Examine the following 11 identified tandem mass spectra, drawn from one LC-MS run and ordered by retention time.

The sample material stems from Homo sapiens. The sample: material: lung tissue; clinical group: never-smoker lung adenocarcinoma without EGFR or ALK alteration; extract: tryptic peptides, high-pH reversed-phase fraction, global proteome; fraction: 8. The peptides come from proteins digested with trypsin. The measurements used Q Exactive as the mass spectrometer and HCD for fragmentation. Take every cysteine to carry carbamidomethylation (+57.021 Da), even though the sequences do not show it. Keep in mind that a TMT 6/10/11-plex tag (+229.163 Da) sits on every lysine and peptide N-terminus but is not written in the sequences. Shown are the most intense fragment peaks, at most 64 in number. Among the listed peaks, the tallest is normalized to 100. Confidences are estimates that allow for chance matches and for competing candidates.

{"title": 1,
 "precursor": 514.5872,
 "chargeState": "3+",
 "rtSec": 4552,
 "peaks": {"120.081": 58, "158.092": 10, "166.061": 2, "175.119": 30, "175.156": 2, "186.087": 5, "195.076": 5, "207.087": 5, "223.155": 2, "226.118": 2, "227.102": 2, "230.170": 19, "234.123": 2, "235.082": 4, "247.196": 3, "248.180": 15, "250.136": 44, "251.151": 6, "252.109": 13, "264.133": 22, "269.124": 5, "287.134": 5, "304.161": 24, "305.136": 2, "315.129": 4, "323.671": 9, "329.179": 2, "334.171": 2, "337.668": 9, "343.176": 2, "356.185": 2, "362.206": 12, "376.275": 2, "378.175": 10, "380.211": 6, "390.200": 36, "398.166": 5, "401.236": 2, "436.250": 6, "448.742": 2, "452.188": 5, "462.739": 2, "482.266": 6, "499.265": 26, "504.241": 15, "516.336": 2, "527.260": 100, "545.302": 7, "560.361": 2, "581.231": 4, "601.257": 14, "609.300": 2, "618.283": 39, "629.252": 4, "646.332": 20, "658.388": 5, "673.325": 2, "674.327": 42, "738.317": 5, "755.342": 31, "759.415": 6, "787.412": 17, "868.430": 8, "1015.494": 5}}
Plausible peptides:
1) CHFIHNAEER [99%]
Modified residues: only the fixed ones
Chemical formula: C63[13C]4H101N20[15N]O19S
Labelled peaks: {"immonium F": 120.081, "y1-NH3+": 158.092, "y1+": 175.119, "NA internal": 186.087, "IH-CO internal": 223.155, "cleaved tag": 230.170, "IH internal": 251.151, "HN internal": 252.109, "b2++": 264.133, "y2-NH3+": 287.134, "y2+": 304.161, "NAE internal": 315.129, "b3++": 337.668, "a1+": 362.206, "y6++": 378.175, "b1+": 390.200, "HNAE internal": 452.188, "b5++": 462.739, "a2+": 499.265, "y4+": 504.241, "b2+": 527.260, "y5-NH3+": 601.257, "y5+": 618.283, "a3+": 646.332, "b3+": 674.327, "y6-NH3+": 738.317, "y6+": 755.342, "a4+": 759.415, "b4+": 787.412, "y7+": 868.430, "y8+": 1015.494}

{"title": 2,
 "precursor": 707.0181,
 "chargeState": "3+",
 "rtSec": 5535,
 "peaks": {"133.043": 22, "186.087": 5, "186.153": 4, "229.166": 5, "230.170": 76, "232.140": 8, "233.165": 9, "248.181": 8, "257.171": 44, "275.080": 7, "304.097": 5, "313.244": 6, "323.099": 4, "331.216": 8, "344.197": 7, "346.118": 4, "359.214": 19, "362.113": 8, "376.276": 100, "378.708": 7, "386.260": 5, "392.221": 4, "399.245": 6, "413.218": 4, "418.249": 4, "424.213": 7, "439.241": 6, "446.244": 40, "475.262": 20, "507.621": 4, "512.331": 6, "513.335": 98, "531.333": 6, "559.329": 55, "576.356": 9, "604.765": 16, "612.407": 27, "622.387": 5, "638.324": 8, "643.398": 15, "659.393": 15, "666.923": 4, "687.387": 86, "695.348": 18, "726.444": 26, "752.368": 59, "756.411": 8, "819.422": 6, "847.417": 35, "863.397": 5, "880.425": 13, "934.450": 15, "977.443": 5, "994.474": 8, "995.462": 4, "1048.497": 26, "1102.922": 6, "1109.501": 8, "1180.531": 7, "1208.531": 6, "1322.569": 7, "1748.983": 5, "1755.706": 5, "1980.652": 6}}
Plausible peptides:
1) ESLQCSNCNANVHK [99%]
Modified residues: only the fixed ones
Chemical formula: C80[13C]8H145N25[15N]2O29S2
Labelled peaks: {"immonium C(cam)": 133.043, "NA internal": 186.087, "cleaved tag": 230.170, "y2++": 257.171, "NC internal": 275.080, "a1+": 331.216, "CNA internal": 346.118, "b1+": 359.214, "CSN internal": 362.113, "y1+": 376.276, "y5++": 399.245, "a2+": 418.249, "b2+": 446.244, "y2+": 513.335, "a3+": 531.333, "b3+": 559.329, "y3+": 612.407, "a4+": 659.393, "b4+": 687.387, "y4+": 726.444, "a5+": 819.422, "b5+": 847.417, "b6+": 934.450, "b7+": 1048.497, "a8+": 1180.531, "b8+": 1208.531, "b9+": 1322.569}

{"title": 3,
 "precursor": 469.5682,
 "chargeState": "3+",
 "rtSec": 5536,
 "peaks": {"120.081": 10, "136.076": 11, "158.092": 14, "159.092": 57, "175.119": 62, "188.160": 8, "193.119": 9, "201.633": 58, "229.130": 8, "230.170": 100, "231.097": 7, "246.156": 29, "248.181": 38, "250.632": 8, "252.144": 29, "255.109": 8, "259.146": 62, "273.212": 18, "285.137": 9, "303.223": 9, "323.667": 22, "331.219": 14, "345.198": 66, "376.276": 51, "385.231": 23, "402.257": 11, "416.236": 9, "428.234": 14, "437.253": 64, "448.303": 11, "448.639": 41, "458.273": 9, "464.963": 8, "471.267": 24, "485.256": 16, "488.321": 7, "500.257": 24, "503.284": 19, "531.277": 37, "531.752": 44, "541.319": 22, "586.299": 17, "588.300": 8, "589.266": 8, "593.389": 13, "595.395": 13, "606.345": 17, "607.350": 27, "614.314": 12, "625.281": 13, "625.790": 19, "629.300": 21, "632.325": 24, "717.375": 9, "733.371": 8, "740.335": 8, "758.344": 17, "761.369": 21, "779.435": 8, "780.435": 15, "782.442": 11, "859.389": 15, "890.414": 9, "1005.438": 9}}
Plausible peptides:
1) DWTEEDRAR [99%]
Modified residues: only the fixed ones
Chemical formula: C56[13C]4H92N17[15N]O21
Labelled peaks: {"y1-NH3+": 158.092, "immonium W": 159.092, "y1+": 175.119, "y3-NH3++": 193.119, "y3++": 201.633, "y2-NH3+": 229.130, "cleaved tag": 230.170, "TE internal": 231.097, "y2+": 246.156, "y4-NH3++": 250.632, "y4++": 259.146, "y5++": 323.667, "b1+": 345.198, "y3-NH3+": 385.231, "y3+": 402.257, "y4-NH3+": 500.257, "a2+": 503.284, "b2+": 531.277, "y8++": 531.752, "b3-H2O+": 614.314, "y5-NH3+": 629.300, "b3+": 632.325, "a4+": 733.371, "y6-NH3+": 758.344, "b4+": 761.369, "y7-NH3+": 859.389, "b5+": 890.414, "b6+": 1005.438}

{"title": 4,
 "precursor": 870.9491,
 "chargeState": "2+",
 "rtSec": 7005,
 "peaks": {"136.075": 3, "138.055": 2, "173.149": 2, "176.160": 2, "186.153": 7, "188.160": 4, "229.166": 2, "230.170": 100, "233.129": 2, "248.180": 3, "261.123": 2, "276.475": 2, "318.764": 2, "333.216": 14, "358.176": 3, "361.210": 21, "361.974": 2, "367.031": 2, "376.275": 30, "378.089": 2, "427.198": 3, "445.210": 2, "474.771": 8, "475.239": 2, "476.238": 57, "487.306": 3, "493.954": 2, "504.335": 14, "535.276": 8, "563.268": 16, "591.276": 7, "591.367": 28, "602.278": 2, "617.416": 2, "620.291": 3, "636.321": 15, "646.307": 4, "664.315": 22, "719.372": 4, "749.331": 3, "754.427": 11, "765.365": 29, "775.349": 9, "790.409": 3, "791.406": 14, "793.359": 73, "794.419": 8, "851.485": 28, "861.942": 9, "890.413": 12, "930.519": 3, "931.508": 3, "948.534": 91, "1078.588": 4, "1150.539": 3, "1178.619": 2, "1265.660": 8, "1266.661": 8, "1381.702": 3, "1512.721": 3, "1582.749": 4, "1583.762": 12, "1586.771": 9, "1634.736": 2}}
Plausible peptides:
1) MDSTEPPYSQK [99%]
Modified residues: only the fixed ones
Chemical formula: C70[13C]8H123N15[15N]2O25S
Labelled peaks: {"immonium Y": 136.075, "cleaved tag": 230.170, "PY-CO internal": 233.129, "PY internal": 261.123, "a1+": 333.216, "PPY internal": 358.176, "b1+": 361.210, "y1+": 376.275, "PPYS internal": 445.210, "y6++": 474.771, "b2+": 476.238, "y2-NH3+": 487.306, "y2+": 504.335, "a3+": 535.276, "b3+": 563.268, "y3+": 591.367, "a4+": 636.321, "b4-H2O+": 646.307, "b4+": 664.315, "y4+": 754.427, "a5+": 765.365, "b5-H2O+": 775.349, "b5+": 793.359, "y5+": 851.485, "precursor-H2O++": 861.942, "b6+": 890.413, "y6-H2O+": 930.519, "y6-NH3+": 931.508, "y6+": 948.534, "b8+": 1150.539, "y8+": 1178.619, "y9+": 1265.660, "y9+ 13C": 1266.661}

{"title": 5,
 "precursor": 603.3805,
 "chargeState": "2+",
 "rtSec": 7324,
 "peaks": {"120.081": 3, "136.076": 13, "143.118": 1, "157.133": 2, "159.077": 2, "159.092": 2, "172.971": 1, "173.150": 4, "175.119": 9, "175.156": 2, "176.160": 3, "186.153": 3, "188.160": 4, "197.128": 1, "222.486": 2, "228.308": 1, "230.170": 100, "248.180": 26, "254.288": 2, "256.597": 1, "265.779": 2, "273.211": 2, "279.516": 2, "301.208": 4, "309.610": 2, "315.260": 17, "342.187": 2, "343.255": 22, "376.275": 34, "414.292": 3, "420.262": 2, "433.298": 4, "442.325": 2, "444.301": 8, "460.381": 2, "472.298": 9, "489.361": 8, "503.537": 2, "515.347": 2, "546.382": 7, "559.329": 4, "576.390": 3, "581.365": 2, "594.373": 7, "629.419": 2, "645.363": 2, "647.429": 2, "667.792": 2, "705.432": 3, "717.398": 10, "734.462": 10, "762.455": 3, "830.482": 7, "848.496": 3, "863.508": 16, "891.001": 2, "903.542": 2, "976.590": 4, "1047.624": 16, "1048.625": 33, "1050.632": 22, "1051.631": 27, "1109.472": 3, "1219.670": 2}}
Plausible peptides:
1) LESTGLK [99%]
Modified residues: only the fixed ones
Chemical formula: C48[13C]8H98N10[15N]2O16
Labelled peaks: {"cleaved tag": 230.170, "a1+": 315.260, "b1+": 343.255, "y1+": 376.275, "a2+": 444.301, "b2+": 472.298, "y2+": 489.361, "y3+": 546.382, "b3+": 559.329, "precursor-H2O++": 594.373, "y4-H2O+": 629.419, "y4+": 647.429, "b5+": 717.398, "y5+": 734.462, "b6+": 830.482, "y6+": 863.508}

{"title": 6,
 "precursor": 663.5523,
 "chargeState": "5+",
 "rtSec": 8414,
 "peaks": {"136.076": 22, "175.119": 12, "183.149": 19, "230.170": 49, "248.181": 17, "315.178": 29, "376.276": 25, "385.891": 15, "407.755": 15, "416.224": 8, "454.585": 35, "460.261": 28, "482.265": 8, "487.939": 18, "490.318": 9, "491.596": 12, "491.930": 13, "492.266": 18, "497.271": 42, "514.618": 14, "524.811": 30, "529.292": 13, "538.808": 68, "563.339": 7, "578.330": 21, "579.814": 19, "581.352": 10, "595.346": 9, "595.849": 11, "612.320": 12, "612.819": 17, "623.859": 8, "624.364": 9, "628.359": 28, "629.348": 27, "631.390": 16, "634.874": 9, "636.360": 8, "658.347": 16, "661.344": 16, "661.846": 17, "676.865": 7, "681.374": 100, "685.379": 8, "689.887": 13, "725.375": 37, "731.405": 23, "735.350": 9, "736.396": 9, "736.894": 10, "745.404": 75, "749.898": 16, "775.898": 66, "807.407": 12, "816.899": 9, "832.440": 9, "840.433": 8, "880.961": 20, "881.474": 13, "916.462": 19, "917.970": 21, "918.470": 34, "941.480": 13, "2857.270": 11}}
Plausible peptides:
1) YVAVM[Oxidation]PPHIGDQPLTGAYTVTLDGRGPSR [90%]
Modified residues: oxidation on M5
Chemical formula: C144[13C]4H234N39[15N]O44S
Labelled peaks: {"immonium Y": 136.076, "y1+": 175.119, "cleaved tag": 230.170, "y6++": 315.178, "y4+": 416.224, "y10++": 529.292, "b3+": 563.339, "y11++": 579.814, "y6-NH3+": 612.320, "y6+": 629.348, "y12++": 661.344, "y12++ 13C": 661.846, "y14++": 725.375, "y15++": 775.898, "y16++": 832.440, "y8-NH3+": 840.433, "y17++": 880.961, "y27+++": 941.480}

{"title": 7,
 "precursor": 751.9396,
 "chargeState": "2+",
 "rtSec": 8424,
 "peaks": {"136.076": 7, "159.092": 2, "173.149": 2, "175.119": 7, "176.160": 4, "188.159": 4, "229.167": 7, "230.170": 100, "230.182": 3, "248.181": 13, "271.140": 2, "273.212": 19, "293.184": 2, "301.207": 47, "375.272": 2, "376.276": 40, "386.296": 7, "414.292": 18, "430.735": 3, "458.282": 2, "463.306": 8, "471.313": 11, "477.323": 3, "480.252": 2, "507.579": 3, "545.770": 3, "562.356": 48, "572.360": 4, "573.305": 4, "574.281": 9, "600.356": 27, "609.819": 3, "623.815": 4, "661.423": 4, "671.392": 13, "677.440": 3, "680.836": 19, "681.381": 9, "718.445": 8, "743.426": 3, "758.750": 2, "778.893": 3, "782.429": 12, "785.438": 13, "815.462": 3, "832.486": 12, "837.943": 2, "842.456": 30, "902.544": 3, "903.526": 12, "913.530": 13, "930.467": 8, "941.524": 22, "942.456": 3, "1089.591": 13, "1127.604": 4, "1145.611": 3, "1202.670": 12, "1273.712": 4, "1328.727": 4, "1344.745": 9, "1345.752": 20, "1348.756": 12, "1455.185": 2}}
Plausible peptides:
1) ALGEANGVWK [99%]
Modified residues: only the fixed ones
Chemical formula: C63[13C]8H113N15[15N]2O18
Labelled peaks: {"immonium W": 159.092, "cleaved tag": 230.170, "NGV internal": 271.140, "a1+": 273.212, "b1+": 301.207, "y1+": 376.276, "a2+": 386.296, "b2+": 414.292, "b3+": 471.313, "y2+": 562.356, "a4+": 572.360, "b4+": 600.356, "y3+": 661.423, "b5+": 671.392, "y4+": 718.445, "precursor-NH3++": 743.426, "b6+": 785.438, "y5-NH3+": 815.462, "y5+": 832.486, "b7+": 842.456, "y6+": 903.526, "a8+": 913.530, "b8+": 941.524, "y8+": 1089.591, "b9+": 1127.604, "y9+": 1202.670}

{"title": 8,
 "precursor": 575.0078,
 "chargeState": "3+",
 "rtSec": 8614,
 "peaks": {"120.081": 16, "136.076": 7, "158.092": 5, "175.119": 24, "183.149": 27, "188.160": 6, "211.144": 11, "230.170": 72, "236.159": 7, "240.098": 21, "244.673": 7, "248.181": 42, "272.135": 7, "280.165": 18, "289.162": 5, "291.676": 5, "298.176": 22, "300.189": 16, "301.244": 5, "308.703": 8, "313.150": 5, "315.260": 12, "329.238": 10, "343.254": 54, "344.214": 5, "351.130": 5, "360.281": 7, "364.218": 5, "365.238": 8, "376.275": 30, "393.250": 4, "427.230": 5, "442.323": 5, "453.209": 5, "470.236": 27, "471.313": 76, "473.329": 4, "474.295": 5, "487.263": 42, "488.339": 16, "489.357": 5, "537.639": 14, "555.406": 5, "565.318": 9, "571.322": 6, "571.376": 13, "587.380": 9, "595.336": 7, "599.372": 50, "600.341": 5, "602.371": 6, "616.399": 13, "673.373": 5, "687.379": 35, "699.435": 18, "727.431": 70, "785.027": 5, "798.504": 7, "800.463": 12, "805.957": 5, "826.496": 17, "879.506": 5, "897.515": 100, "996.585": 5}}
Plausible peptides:
1) LQQQVPLSIPTNR [99%]
Modified residues: only the fixed ones
Chemical formula: C73[13C]4H132N21[15N]O22
Labelled peaks: {"y1-NH3+": 158.092, "y1+": 175.119, "PL-CO internal": 183.149, "PL internal": 211.144, "cleaved tag": 230.170, "y2-NH3+": 272.135, "PLS-H2O internal": 280.165, "y2+": 289.162, "PLS internal": 298.176, "PTN internal": 313.150, "a1+": 315.260, "b1+": 343.254, "y4-NH3+": 470.236, "b2+": 471.313, "y4+": 487.263, "a3+": 571.376, "b3+": 599.372, "y5+": 600.341, "y6+": 687.379, "a4+": 699.435, "b4+": 727.431, "a5+": 798.504, "y7+": 800.463, "b5+": 826.496, "y8-H2O+": 879.506, "y8+": 897.515, "y9+": 996.585}

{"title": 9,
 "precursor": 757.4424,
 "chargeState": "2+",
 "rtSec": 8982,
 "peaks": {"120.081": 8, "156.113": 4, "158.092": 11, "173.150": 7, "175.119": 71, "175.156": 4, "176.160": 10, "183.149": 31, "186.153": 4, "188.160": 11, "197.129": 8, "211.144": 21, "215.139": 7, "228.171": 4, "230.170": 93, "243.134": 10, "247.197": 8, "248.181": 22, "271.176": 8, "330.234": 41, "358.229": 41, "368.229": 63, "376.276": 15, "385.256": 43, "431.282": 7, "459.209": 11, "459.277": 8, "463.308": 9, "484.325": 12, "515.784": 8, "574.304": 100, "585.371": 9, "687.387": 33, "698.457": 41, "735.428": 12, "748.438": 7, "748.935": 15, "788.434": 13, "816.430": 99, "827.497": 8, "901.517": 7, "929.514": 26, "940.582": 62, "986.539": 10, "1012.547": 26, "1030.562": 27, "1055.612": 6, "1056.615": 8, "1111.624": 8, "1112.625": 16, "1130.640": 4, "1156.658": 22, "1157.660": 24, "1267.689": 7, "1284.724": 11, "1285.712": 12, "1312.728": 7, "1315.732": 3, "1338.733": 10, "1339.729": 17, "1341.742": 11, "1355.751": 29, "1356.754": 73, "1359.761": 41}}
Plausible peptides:
1) QTDLEITVPIR [99%]
Modified residues: only the fixed ones
Chemical formula: C64[13C]4H117N16[15N]O21
Labelled peaks: {"y1-NH3+": 158.092, "y1+": 175.119, "PI-CO internal": 183.149, "VP internal": 197.129, "PI internal": 211.144, "IT internal": 215.139, "cleaved tag": 230.170, "LE internal": 243.134, "y2-NH3+": 271.176, "a1+": 330.234, "b1+": 358.229, "y3-NH3+": 368.229, "y3+": 385.256, "a2+": 431.282, "TDLE internal": 459.209, "b2+": 459.277, "y4+": 484.325, "b3+": 574.304, "y5+": 585.371, "b4+": 687.387, "y6+": 698.457, "precursor-H2O++": 748.438, "precursor-NH3++": 748.935, "a5+": 788.434, "b5+": 816.430, "y7+": 827.497, "a6+": 901.517, "b6+": 929.514, "y8+": 940.582, "b7-H2O+": 1012.547, "b7+": 1030.562, "y9+": 1055.612, "y9+ 13C": 1056.615, "b8-H2O+": 1111.624, "y10+": 1156.658, "y10+ 13C": 1157.660}

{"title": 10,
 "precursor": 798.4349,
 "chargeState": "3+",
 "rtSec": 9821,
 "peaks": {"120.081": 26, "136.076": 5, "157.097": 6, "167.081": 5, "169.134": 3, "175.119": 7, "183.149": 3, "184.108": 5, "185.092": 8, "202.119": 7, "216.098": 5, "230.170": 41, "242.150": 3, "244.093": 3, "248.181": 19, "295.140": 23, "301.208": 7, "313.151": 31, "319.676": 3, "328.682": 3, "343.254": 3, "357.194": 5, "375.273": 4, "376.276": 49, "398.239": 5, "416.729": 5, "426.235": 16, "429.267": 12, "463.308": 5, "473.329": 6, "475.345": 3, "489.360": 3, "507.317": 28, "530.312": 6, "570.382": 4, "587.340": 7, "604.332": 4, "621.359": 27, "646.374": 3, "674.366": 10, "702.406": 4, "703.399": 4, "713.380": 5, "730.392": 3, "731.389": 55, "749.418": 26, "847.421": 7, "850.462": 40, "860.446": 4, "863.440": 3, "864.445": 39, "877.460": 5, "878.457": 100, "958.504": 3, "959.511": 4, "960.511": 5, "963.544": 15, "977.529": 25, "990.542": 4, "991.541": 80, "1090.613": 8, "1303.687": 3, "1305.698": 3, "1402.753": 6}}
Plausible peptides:
1) AQTGSGFLPSQLLDQNMK [99%]
Modified residues: only the fixed ones
Chemical formula: C99[13C]8H175N25[15N]2O32S
Labelled peaks: {"immonium F": 120.081, "PS-CO internal": 157.097, "PS-H2O internal": 167.081, "PS internal": 185.092, "SQ internal": 216.098, "cleaved tag": 230.170, "QL internal": 242.150, "DQ internal": 244.093, "PSQ-H2O internal": 295.140, "b1+": 301.208, "PSQ internal": 313.151, "y1+": 376.276, "LPSQ internal": 426.235, "b2+": 429.267, "y2+": 507.317, "b3+": 530.312, "b4+": 587.340, "y3-NH3+": 604.332, "y3+": 621.359, "a5+": 646.374, "b5+": 674.366, "b6-H2O+": 713.380, "b6+": 731.389, "y4+": 749.418, "y5-NH3+": 847.421, "a7+": 850.462, "b7-H2O+": 860.446, "y5+": 864.445, "b7+": 878.457, "y6-H2O+": 959.511, "y6-NH3+": 960.511, "a8+": 963.544, "y6+": 977.529, "b8+": 991.541, "y7+": 1090.613, "b11+": 1303.687, "y9+": 1305.698, "y10+": 1402.753}

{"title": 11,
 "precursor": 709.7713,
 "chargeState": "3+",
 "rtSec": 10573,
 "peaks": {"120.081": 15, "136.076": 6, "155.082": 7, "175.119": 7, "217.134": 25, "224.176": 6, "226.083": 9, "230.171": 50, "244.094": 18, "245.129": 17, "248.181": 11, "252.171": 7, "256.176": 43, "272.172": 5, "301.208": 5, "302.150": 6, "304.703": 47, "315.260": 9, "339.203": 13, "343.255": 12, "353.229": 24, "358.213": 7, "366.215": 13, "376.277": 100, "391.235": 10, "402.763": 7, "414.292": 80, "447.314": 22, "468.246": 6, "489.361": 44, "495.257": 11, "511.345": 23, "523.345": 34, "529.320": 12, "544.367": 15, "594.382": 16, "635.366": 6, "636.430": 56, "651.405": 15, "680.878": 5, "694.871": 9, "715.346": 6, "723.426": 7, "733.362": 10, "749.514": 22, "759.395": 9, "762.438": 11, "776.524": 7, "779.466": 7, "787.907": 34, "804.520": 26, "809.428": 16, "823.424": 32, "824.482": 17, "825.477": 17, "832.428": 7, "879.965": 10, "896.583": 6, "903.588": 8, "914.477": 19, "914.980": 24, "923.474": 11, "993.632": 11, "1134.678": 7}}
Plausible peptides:
1) IAPPPVVSSGPFLFIK [99%]
Modified residues: only the fixed ones
Chemical formula: C99[13C]8H169N19[15N]2O23
Labelled peaks: {"immonium F": 120.081, "cleaved tag": 230.171, "GPF internal": 302.150, "a1+": 315.260, "b1+": 343.255, "PFL internal": 358.213, "y1+": 376.277, "PPPV internal": 391.235, "b2+": 414.292, "y2+": 489.361, "b3+": 511.345, "y3+": 636.430, "y4+": 749.514, "a6+": 776.524, "b6+": 804.520, "y5+": 896.583, "b7+": 903.588, "y6+": 993.632, "b10+": 1134.678}